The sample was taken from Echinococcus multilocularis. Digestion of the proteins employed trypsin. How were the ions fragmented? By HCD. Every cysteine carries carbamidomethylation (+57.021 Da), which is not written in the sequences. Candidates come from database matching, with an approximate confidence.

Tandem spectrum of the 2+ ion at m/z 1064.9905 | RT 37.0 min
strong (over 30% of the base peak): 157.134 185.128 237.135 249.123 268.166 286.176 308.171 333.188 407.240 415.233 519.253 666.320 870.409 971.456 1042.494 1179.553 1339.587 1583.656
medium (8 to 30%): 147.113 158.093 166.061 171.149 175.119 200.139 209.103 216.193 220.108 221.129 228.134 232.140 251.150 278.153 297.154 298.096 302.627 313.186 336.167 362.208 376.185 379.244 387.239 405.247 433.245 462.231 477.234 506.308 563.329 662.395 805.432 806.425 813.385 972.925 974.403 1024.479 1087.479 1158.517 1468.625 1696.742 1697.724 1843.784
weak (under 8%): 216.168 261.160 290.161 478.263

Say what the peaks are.
y1 (175.119), y2 (232.140), y3 (333.188), y4 (462.231), y5 (519.253), y6 (666.320), y7 (813.385), y8 (870.409), y9 (971.456), y10 (1042.494), y11 (1179.553), y12 (1339.587), y13 (1468.625), y14 (1583.656), y15 (1696.742), y16 (1843.784), y17^2 (972.925), b2 (185.128), b3 (286.176), b4 (433.245), b9 (1087.479), b10 (1158.517), y1-NH3 (158.093), y10-H2O (1024.479), b3-H2O (268.166), b4-H2O (415.233), a2 (157.134), a4 (405.247), internal HA (209.103), internal TF-CO (221.129), internal TF (249.123), internal FI (261.160), internal CH (298.096), internal ITF (362.208), internal FID (376.185), internal TFID (477.234)

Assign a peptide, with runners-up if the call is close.
AITFIDECHATGFFGETGR, secure